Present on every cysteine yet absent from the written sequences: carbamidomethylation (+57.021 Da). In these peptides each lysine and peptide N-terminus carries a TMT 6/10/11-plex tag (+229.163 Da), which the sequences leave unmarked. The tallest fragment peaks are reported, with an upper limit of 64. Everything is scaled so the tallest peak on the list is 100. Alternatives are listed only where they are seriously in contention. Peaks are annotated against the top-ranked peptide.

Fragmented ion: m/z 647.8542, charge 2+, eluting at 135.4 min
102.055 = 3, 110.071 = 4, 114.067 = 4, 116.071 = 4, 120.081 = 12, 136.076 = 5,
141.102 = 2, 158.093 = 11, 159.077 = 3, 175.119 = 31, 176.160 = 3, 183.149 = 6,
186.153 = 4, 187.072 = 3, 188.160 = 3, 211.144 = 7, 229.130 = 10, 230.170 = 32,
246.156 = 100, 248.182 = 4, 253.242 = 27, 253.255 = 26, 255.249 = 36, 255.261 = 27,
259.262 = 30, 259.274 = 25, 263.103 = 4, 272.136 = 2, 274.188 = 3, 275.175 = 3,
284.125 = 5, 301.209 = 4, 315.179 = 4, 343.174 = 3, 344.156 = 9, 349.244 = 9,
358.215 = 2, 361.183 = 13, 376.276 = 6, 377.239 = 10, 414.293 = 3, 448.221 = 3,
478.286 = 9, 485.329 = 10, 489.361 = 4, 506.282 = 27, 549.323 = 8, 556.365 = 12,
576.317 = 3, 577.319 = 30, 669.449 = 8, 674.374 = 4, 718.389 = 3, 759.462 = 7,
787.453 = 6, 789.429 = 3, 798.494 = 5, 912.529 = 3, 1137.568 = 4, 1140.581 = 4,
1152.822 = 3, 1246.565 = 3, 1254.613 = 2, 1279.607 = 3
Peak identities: y1 +R at 175.119, y2 +A at 246.156, y3 +N(deam) at 361.183, y6 +PLF at 718.389, y7 +A at 789.429, b1 +F at 377.239, b2 +E at 506.282, b3 +A at 577.319, b4 +P at 674.374, b5 +L at 787.453, y1-NH3 at 158.093, y2-NH3 at 229.130, y3-H2O at 343.174, y3-NH3 at 344.156, a1 at 349.244, a2 at 478.286, a3 at 549.323, a5 at 759.462, internal-N(deam)A-CO at 159.077, internal-PL-CO at 183.149, internal-N(deam)A at 187.072, internal-PL at 211.144, internal-FN(deam) at 263.103, internal-PLF at 358.215, imm E at 102.055, imm F at 120.081, cleaved tag at 230.170
ID: FEAPLFN(deam)AR - near certain, 99%
Molecular formula: C58[13C]4H92N13[15N]O16
Monoisotopic mass: 1293.6920 Da
Cleavages seen: 8 of 8
Precursor neutral mass: 1293.694 Da
Order not shown by the fragments: none

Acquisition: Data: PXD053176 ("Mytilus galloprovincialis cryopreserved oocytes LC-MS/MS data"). This sample is of Mytilus galloprovincialis origin. Sample conditions: material: oocytes; multiplexed conditions: seawater control, DMSO 1.5 M, ethylene glycol 1.5 M, each cryoprotectant with flash freezing or monitored slow freezing; fraction: 4. The peptides come from proteins digested with trypsin. Instrument = LTQ Orbitrap Elite.